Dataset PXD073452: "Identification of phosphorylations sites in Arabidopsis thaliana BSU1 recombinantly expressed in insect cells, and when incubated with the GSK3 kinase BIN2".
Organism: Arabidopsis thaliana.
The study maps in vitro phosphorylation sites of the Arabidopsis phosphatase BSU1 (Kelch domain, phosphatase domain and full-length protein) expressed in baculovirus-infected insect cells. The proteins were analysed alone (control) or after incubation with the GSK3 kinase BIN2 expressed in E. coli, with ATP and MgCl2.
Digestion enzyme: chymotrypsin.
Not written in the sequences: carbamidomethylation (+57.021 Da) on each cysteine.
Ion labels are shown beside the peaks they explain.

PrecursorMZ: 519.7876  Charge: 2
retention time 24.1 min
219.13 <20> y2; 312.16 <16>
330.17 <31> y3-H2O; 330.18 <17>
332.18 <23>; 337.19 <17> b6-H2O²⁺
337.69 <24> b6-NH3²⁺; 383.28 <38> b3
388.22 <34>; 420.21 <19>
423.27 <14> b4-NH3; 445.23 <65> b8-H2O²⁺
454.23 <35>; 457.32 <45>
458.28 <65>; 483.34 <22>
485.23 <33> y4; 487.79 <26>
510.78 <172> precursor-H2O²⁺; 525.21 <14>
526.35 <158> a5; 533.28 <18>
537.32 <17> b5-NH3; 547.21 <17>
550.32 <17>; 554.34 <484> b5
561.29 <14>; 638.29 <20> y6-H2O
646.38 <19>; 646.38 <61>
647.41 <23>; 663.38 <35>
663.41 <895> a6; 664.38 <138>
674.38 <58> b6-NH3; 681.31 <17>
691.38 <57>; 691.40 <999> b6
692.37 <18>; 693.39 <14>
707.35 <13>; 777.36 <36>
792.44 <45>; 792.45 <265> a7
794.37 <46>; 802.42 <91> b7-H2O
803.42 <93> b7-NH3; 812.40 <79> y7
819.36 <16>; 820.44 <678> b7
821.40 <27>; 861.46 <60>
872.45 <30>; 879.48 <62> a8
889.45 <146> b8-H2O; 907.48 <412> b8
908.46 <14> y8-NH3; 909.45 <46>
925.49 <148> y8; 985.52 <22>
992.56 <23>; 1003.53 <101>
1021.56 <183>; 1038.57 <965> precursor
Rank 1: LIRGNHESL (0.99)
Modifications: none
Theoretical neutral mass: 1037.5618 Da
Error: -1.1 ppm
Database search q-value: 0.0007
Observed mass: 1037.561 Da
Stretches of unproven order: G4-N5